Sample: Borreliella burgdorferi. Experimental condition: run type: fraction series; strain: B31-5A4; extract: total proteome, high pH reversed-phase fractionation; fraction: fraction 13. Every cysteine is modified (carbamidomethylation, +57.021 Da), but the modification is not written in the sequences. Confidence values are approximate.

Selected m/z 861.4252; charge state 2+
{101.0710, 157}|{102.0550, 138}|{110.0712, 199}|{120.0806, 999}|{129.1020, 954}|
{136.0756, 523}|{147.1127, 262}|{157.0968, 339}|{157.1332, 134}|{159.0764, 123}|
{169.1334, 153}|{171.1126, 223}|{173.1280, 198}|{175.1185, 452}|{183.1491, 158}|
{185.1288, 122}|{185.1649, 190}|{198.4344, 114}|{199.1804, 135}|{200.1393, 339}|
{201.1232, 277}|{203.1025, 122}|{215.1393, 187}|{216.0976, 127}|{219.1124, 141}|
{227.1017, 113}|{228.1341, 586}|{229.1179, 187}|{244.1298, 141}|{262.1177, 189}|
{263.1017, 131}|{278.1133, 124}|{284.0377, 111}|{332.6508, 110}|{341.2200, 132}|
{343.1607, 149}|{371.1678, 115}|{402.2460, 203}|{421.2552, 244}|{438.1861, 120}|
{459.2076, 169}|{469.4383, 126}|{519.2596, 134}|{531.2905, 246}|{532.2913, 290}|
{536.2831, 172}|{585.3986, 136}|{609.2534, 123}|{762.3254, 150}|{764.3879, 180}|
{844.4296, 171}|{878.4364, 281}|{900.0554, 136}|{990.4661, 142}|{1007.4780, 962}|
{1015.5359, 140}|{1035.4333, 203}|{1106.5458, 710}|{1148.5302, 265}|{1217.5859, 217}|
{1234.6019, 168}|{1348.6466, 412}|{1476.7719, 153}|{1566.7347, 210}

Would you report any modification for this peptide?
Yes. To report: acetylation on the N-terminus.

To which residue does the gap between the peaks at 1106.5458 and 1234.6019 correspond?
The gap equals 128.0561 and corresponds to glutamine (Q), which has a residue mass of 128.0586.

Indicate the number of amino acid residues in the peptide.
Length: 14 residues.

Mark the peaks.
175.12 [y1], 421.26 [y3], 536.28 [y4], 764.39 [y6], 878.44 [y7], 1007.48 [y8], 1106.55 [y9], 1234.60 [y10], 1348.65 [y11], 519.26 [y4-NH3], 1217.59 [y10-NH3], 343.16 [internal VEN], 101.07 [imm. Q], 102.06 [imm. E], 120.08 [imm. F]

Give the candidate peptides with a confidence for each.
* [Acetyl]-IAFNQVENVEDFVR: 0.99

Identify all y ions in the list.
y1, y3, y4, y6, y7, y8, y9, y10 and y11.